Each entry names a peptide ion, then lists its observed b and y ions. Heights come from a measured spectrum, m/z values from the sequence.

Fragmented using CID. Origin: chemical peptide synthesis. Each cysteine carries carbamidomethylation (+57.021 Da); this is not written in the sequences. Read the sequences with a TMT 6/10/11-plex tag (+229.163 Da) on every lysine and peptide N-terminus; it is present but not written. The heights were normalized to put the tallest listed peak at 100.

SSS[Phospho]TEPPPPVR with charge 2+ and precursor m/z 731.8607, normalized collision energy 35
- 317.202 [1] b1
- 404.234 [2] b2
- 468.293 [3] y4
- 530.247 [1] y9 2+
- 565.346 [4] y5
- 571.233 [1] b3
- 662.398 [100] y6
- 672.280 [2] b4
- 791.441 [3] y7
- 801.323 [46] b5
- 892.489 [13] y8
- 898.376 [2] b6
- 1288.602 [2] b10

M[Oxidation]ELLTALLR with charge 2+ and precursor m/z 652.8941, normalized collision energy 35
- 287.190 [3] y5 2+
- 288.203 [8] y2
- 343.732 [2] y6 2+
- 377.206 [40] b1
- 400.274 [1] y7 2+
- 401.287 [16] y3
- 464.795 [1] y8 2+
- 472.324 [18] y4
- 506.248 [53] b2
- 573.372 [33] y5
- 686.456 [38] y6
- 732.416 [30] b4
- 799.540 [100] y7
- 833.464 [21] b5
- 904.501 [56] b6
- 928.583 [64] y8
- 1017.585 [67] b7
- 1130.669 [60] b8

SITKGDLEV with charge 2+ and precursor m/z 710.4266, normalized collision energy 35
- 317.202 [3] b1
- 430.286 [5] b2
- 444.800 [5] b4 2+
- 473.310 [2] b5 2+
- 530.824 [100] b6 2+
- 531.334 [74] b3
- 587.366 [19] b7 2+
- 651.887 [82] b8 2+
- 889.519 [3] y6
- 990.567 [6] y7
- 1103.651 [3] y8
- 1173.724 [2] b7

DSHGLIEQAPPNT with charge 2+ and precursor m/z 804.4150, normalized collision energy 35
- 331.161 [4] y3
- 345.197 [4] b1
- 426.742 [1] b6 2+
- 428.214 [65] y4
- 491.264 [2] b7 2+
- 499.251 [6] y5
- 555.293 [4] b8 2+
- 569.288 [3] b3
- 590.812 [11] b9 2+
- 626.310 [1] b4
- 627.310 [2] y6
- 632.320 [2] y12 2+
- 639.338 [7] b10 2+
- 687.864 [2] b11 2+
- 739.394 [6] b5
- 744.886 [19] b12 2+
- 756.352 [3] y7
- 852.478 [11] b6
- 869.436 [1] y8
- 981.520 [7] b7
- 982.520 [4] y9
- 1039.542 [2] y10
- 1109.579 [16] b8
- 1180.616 [100] b9
- 1263.633 [3] y12
- 1277.669 [2] b10

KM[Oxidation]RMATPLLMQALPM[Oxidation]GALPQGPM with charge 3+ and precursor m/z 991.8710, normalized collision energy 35
- 529.244 [19] y5
- 642.328 [4] y6
- 702.417 [2] b8 2+
- 734.464 [1] b2
- 758.959 [2] b9 2+
- 824.479 [5] b10 2+
- 888.509 [8] b11 2+
- 890.565 [2] b3
- 917.422 [3] y9
- 924.027 [16] b12 2+
- 980.569 [19] b13 2+
- 1014.475 [12] y10
- 1102.613 [3] b15 2+
- 1127.559 [2] y11
- 1131.124 [1] b16 2+
- 1166.643 [9] b17 2+
- 1193.690 [1] b6
- 1223.185 [100] b18 2+
- 1335.740 [11] b20 2+
- 1364.251 [8] b21 2+

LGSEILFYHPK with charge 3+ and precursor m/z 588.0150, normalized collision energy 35
- 305.697 [7] y3 2+
- 343.254 [1] b1
- 376.276 [11] y1
- 387.229 [3] y4 2+
- 473.328 [100] y2
- 517.305 [2] y6 2+
- 573.847 [22] y7 2+
- 610.387 [9] y3
- 616.350 [5] b4
- 645.358 [28] b9 2+
- 710.395 [2] y10 2+
- 729.434 [12] b5
- 773.451 [5] y4
- 842.518 [16] b6
- 920.519 [2] y5
- 989.587 [14] b7
- 1152.650 [19] b8

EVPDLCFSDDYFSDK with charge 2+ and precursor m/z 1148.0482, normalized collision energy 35
- 359.213 [40] b1
- 376.276 [45] y1
- 458.281 [63] b2
- 491.303 [6] y2
- 555.334 [3] b3
- 578.335 [18] y3
- 670.361 [98] b4
- 725.403 [20] y4
- 783.445 [20] b5
- 870.885 [4] y12 2+
- 888.466 [100] y5
- 919.411 [10] y13 2+
- 943.476 [18] b6
- 968.945 [7] y14 2+
- 1003.493 [81] y6
- 1090.544 [13] b7
- 1118.520 [12] y7
- 1177.576 [5] b8
- 1205.552 [32] y8
- 1292.603 [55] b9
- 1352.621 [31] y9
- 1407.630 [66] b10
- 1512.651 [25] y10
- 1570.693 [9] b11
- 1625.735 [69] y11
- 1717.762 [8] b12
- 1740.762 [6] y12
- 1804.794 [3] b13
- 1837.815 [97] y13
- 1919.821 [39] b14
- 1936.884 [11] y14

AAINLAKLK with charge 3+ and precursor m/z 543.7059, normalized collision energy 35
- 188.642 [8] y1 2+
- 301.207 [35] b1
- 372.244 [31] b2
- 376.276 [92] y1
- 423.812 [35] y3 2+
- 459.331 [46] y4 2+
- 485.328 [38] b3
- 489.360 [58] y2
- 515.873 [73] y5 2+
- 570.879 [100] b7 2+
- 572.895 [58] y6 2+
- 599.371 [42] b4
- 627.421 [73] b8 2+
- 629.437 [69] y7 2+
- 664.955 [100] y8 2+
- 712.456 [27] b5
- 783.493 [19] b6
- 846.618 [19] y3
- 917.655 [15] y4
- 1030.739 [4] y5
- 1144.782 [4] y6

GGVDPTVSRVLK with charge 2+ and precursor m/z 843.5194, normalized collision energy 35
- 344.213 [2] b2
- 376.276 [3] y1
- 443.282 [3] b3
- 489.360 [2] y2
- 558.308 [67] b4
- 564.869 [100] y8 2+
- 588.428 [3] y3
- 655.885 [2] b11 2+
- 756.409 [1] b6
- 831.561 [1] y5
- 1128.730 [61] y8
- 1243.757 [2] y9
- 1310.763 [2] b11

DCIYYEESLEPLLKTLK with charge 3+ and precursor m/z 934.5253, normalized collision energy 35
- 345.197 [6] b1
- 376.276 [11] y1
- 474.336 [5] y4 2+
- 489.360 [6] y2
- 505.228 [10] b2
- 530.878 [9] y5 2+
- 587.420 [2] y6 2+
- 590.407 [22] y3
- 618.312 [15] b3
- 635.947 [100] y7 2+
- 700.468 [11] y8 2+
- 757.010 [6] y9 2+
- 781.375 [31] b4
- 800.526 [20] y10 2+
- 865.047 [14] y11 2+
- 944.439 [18] b5
- 947.665 [17] y4
- 1011.100 [8] y13 2+
- 1060.749 [9] y5
- 1073.481 [18] b6
- 1092.632 [24] y14 2+
- 1106.584 [23] b14 2+
- 1149.174 [4] y15 2+
- 1157.108 [5] b15 2+
- 1173.833 [4] y6
- 1202.524 [15] b7
- 1213.650 [11] b16 2+
- 1229.189 [12] y16 2+
- 1270.886 [40] y7
- 1289.556 [9] b8
- 1399.929 [6] y8
- 1402.640 [5] b9
- 1513.013 [1] y9
- 1531.682 [28] b10
- 1600.045 [1] y10
- 1741.819 [1] b12
- 1854.903 [1] b13

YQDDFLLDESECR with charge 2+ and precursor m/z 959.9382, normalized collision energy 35
- 335.150 [19] y2
- 393.234 [11] b1
- 464.192 [1] y3
- 521.292 [13] b2
- 551.224 [22] y4
- 636.319 [80] b3
- 680.267 [97] y5
- 751.346 [100] b4
- 795.294 [17] y6
- 898.414 [16] b5
- 908.378 [14] y7
- 1011.498 [26] b6
- 1021.462 [10] y8
- 1124.583 [23] b7
- 1168.530 [75] y9
- 1239.609 [92] b8
- 1283.557 [63] y10
- 1368.652 [21] b9
- 1398.584 [9] y11
- 1455.684 [4] b10
- 1526.643 [9] y12
- 1584.727 [17] b11
- 1744.757 [6] b12